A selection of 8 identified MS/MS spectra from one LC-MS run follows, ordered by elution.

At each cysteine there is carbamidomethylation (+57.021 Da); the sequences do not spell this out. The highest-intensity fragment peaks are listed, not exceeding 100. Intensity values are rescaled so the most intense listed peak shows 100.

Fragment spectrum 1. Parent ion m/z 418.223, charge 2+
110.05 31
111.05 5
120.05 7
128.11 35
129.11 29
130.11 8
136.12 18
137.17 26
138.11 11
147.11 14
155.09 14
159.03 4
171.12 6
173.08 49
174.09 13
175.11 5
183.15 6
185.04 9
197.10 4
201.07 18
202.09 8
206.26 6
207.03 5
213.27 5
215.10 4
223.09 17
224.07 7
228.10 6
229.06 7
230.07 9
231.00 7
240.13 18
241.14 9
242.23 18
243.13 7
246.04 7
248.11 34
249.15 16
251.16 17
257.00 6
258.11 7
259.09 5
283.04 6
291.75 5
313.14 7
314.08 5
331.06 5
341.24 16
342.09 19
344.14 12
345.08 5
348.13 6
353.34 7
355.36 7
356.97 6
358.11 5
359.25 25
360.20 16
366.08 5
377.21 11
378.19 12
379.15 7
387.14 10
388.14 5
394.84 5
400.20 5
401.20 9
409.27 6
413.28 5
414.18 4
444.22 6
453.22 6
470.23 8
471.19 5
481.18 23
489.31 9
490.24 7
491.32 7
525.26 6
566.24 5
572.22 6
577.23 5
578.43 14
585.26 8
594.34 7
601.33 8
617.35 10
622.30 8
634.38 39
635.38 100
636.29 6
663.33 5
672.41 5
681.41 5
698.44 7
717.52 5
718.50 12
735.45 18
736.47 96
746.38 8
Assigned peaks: 155.09: y1 +K[Label:13C(6)15N(2)] | 242.23: y2 +S | 355.36: y3 +L | 470.23: y4 +D | 585.26: y5 +D | 698.44: y6 +L | 251.16: b2 +HL | 366.08: b3 +D | 481.18: b4 +D | 594.34: b5 +L | 137.17: y1-H2O | 348.13: b3-H2O | 663.33: b6-H2O | 223.09: a2
Peptide candidates:
#1 HLDDLSK[Label:13C(6)15N(2)] (90%)

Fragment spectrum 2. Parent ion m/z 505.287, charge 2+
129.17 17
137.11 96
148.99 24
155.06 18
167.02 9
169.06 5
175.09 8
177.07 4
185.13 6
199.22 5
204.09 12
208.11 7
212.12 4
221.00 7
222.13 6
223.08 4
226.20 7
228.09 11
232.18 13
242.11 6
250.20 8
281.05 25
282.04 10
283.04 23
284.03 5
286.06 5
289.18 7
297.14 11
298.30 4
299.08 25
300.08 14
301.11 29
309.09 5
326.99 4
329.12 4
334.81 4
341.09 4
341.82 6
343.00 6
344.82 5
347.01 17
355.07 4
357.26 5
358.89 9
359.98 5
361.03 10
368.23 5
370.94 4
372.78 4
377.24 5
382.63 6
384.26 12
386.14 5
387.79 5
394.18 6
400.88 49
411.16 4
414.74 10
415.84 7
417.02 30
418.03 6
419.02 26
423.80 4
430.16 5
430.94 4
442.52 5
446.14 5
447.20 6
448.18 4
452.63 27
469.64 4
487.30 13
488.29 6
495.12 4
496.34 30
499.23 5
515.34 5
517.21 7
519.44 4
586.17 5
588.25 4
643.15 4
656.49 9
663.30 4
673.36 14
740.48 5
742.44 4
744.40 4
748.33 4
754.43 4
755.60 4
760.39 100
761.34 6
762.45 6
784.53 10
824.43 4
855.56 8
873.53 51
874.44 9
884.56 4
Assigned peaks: 155.06: y1 +K[Label:13C(6)15N(2)] | 226.20: y2 +A | 297.14: y3 +A | 384.26: y4 +S | 515.34: y5 +M | 673.36: y7 +SA | 760.39: y8 +S | 873.53: y9 +L | 250.20: b2 +K[Label:13C(6)15N(2)]L | 784.53: b8 | 855.56: b9 +A | 137.11: y1-H2O | 742.44: y8-H2O | 232.18: b2-H2O | 496.34: precursor-H2O^2 | 761.34: y8 isotope | 874.44: y9 isotope
Peptide candidates:
#1 K[Label:13C(6)15N(2)]LSSAMSAAK[Label:13C(6)15N(2)] (99%)

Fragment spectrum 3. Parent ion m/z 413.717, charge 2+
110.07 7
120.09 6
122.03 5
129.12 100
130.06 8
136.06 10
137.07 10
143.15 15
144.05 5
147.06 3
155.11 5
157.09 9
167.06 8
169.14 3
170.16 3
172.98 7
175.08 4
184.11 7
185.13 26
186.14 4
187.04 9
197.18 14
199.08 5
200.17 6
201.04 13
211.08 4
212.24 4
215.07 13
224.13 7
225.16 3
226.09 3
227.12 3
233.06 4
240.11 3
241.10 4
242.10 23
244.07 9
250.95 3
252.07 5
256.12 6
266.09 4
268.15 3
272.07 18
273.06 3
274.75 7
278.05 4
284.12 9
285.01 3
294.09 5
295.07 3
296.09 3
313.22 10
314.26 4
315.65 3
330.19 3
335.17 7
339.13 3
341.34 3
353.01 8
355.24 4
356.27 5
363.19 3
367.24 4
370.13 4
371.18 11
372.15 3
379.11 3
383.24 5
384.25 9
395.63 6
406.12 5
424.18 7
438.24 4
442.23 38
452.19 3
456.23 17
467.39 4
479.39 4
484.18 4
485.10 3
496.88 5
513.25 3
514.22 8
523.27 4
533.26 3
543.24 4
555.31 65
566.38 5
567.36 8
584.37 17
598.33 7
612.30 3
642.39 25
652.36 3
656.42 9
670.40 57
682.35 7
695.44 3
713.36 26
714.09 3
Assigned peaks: 185.13: y1 +R[Label:13C(6)15N(4)] | 456.23: y4 +ATV | 272.07: y5^2 +S | 371.18: b4 | 442.23: b5 +A | 642.39: b7 +TV | 367.24: y3-H2O | 438.24: y4-H2O | 424.18: b5-H2O | 199.08: a2 | 256.12: a3 | 284.12: b3 or y2 | 372.15: b4 isotope
Peptide candidates:
#1 EPGSATVR[Label:13C(6)15N(4)] (95%)

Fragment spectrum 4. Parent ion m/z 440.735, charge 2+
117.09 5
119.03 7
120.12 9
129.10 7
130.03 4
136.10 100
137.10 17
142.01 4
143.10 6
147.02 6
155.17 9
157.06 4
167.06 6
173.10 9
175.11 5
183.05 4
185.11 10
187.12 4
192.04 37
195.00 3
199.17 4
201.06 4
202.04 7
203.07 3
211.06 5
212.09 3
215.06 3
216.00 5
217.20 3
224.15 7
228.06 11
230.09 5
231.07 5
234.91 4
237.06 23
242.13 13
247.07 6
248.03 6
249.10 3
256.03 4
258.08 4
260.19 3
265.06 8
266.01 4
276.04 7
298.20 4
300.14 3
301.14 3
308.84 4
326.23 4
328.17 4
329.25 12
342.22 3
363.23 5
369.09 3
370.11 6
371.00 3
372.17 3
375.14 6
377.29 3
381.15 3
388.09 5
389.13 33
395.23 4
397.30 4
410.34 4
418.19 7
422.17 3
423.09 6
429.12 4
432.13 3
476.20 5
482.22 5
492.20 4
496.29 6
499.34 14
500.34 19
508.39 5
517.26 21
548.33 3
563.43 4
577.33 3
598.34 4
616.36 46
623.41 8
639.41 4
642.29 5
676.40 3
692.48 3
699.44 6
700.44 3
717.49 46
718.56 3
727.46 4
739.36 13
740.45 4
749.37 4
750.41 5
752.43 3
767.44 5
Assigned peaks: 155.17: y1 +K[Label:13C(6)15N(2)] | 242.13: y2 +S | 389.13: y3 +F | 517.26: y4 +Q | 616.36: y5 +V | 717.49: y6 +T | 265.06: b2 +YT | 492.20: b4 +VQ | 224.15: y2-H2O | 372.17: y3-NH3 | 499.34: y4-H2O | 598.34: y5-H2O | 247.07: b2-H2O | 237.06: a2 | 120.12: immonium F | 718.56: y6 isotope
Peptide candidates:
#1 YTVQFSK[Label:13C(6)15N(2)] (99%)

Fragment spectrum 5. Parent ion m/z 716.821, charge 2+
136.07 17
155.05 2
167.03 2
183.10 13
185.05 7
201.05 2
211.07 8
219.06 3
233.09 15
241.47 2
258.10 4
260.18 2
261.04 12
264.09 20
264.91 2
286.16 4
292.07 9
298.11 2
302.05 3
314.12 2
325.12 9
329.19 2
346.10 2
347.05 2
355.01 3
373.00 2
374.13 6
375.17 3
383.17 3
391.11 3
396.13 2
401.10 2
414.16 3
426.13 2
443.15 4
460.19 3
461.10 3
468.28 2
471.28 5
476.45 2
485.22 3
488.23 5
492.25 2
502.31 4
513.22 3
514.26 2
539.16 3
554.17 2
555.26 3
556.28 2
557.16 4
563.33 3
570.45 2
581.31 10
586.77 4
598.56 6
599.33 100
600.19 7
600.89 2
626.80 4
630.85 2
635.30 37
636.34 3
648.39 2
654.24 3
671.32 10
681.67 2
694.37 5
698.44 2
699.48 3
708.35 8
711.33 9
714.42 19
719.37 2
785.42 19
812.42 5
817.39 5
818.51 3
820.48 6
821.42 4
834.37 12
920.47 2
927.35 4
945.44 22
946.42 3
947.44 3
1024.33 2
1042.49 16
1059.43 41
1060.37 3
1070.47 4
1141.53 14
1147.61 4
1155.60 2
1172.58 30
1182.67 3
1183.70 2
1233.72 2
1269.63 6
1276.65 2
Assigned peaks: 314.12: y2 +ER[Label:13C(6)15N(4)] | 502.31: y4 +TS | 599.33: y5 +P | 714.42: y6 +D | 785.42: y7 +A | 945.44: y8 +C | 1059.43: y9 +N | 1172.58: y10 +L | 1269.63: y11 +P | 635.30: y11^2 | 261.04: b2 +YP | 488.23: b4 +LN | 648.39: b5 +C | 719.37: b6 +A | 834.37: b7 +D | 383.17: y3-H2O | 485.22: y4-NH3 | 581.31: y5-H2O | 927.35: y8-H2O | 1042.49: y9-NH3 | 1155.60: y10-NH3 | 471.28: b4-NH3 | 817.39: b7-NH3 | 233.09: a2 | 460.19: a4 | 600.19: y5 isotope | 818.51: b7-NH3 isotope | 946.42: y8 isotope | 1060.37: y9 isotope
Peptide candidates:
#1 YPLNCADPTSER[Label:13C(6)15N(4)] (99%)

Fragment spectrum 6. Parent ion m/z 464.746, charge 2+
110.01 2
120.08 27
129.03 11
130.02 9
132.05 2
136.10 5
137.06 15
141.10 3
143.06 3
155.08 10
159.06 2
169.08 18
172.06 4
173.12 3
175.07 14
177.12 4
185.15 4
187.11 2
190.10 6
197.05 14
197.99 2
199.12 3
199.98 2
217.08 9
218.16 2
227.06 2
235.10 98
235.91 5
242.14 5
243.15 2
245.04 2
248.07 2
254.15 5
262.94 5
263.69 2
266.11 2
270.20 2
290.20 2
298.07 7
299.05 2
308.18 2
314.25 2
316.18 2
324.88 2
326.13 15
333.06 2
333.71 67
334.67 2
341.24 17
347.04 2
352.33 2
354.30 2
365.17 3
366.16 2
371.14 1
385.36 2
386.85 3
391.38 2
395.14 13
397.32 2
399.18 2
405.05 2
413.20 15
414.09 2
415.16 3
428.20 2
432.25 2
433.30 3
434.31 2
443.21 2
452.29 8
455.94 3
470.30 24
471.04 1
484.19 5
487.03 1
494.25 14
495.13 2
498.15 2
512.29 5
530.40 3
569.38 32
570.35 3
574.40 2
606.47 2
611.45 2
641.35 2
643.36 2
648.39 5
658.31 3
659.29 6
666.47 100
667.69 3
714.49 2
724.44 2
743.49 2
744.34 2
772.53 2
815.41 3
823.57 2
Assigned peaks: 155.08: y1 +K[Label:13C(6)15N(2)] | 254.15: y2 +V | 341.24: y3 +S | 470.30: y4 +E | 569.38: y5 +V | 666.47: y6 +P | 333.71: y6^2 | 137.06: y1-H2O | 452.29: y4-H2O | 648.39: y6-H2O | 245.04: b2-H2O | 235.10: a2 | 120.08: immonium F
Peptide candidates:
#1 DFPVESVK[Label:13C(6)15N(2)] (99%)

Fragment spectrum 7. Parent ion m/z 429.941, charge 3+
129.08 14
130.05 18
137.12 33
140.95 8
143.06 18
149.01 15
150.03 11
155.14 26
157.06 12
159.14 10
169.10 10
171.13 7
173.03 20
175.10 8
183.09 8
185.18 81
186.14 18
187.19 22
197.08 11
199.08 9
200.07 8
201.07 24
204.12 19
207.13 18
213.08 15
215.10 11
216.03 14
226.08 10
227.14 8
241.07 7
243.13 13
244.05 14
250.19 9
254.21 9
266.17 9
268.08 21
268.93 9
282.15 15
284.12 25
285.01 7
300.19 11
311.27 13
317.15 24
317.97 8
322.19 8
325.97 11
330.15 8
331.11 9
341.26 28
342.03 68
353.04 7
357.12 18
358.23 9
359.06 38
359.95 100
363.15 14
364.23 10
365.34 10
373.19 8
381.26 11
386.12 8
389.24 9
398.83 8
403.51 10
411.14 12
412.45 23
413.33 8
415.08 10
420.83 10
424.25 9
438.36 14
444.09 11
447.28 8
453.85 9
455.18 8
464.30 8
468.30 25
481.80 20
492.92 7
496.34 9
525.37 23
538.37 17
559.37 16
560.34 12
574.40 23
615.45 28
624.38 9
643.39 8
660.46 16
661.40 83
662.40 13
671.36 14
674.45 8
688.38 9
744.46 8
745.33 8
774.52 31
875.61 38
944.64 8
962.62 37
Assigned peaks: 155.14: y1 +K[Label:13C(6)15N(2)] | 254.21: y2 +V | 574.40: y5 +GR[Label:13C(6)15N(4)]P | 661.40: y6 +S | 774.52: y7 +L | 875.61: y8 +T | 438.36: y8^2 | 962.62: y9 +S | 481.80: y9^2 | 538.37: y10^2 +L | 413.33: b4 | 137.12: y1-H2O | 944.64: y9-H2O | 496.34: b5-H2O | 185.18: a2 | 662.40: y6 isotope
Peptide candidates:
#1 LVLSTLSGR[Label:13C(6)15N(4)]PVK[Label:13C(6)15N(2)] (99%)

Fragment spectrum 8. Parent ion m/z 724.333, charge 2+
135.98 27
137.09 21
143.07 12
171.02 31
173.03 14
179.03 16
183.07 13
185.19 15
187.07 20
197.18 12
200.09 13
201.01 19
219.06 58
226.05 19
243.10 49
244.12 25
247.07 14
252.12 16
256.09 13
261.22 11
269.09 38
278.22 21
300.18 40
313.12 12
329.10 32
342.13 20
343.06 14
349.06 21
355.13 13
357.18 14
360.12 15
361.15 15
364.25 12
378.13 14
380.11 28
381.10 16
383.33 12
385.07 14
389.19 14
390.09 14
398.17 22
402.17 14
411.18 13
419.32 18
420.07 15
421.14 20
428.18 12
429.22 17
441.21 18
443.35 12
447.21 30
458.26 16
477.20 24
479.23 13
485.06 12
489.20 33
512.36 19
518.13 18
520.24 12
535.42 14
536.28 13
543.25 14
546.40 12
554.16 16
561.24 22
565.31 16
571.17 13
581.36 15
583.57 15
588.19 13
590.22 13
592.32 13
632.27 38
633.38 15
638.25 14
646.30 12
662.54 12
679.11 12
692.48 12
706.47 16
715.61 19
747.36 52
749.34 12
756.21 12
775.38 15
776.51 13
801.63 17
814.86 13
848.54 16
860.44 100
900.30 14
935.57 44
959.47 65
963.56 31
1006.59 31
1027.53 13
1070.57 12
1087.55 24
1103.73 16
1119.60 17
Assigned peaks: 269.09: y2 +NK[Label:13C(6)15N(2)] | 398.17: y3 +E | 561.24: y4 +Y | 632.27: y5 +A | 747.36: y6 +D | 860.44: y7 +L | 959.47: y8 +V | 1087.55: y9 +Q | 247.07: b2 +DM | 361.15: b3 +N | 489.20: b4 +Q | 588.19: b5 +V | 252.12: y2-NH3 | 543.25: y4-H2O | 571.17: b5-NH3 | 219.06: a2 | 715.61: precursor-H2O^2 | 135.98: immonium Y | 633.38: y5 isotope
Peptide candidates:
#1 DMNQVLDAYENK[Label:13C(6)15N(2)] (99%)

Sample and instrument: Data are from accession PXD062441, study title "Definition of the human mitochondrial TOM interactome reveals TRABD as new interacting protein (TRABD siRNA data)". The sample under study is from Homo sapiens. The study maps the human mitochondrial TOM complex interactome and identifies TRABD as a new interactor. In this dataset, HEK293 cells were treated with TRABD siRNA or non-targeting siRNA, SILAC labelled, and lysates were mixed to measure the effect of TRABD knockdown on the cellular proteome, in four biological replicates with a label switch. Sample conditions: strain: HEK293 Flp-In T-REx; material: whole cell lysate; medium: SILAC DMEM high glucose with 10% dialyzed FBS; time: 72 h after siRNA transfection; silac mix: TRABD siRNA versus non-targeting siRNA. The peptides result from digestion with trypsin. Which instrument and fragmentation? Orbitrap Ascend and HCD. Fragment tolerance: 0.5 m/z.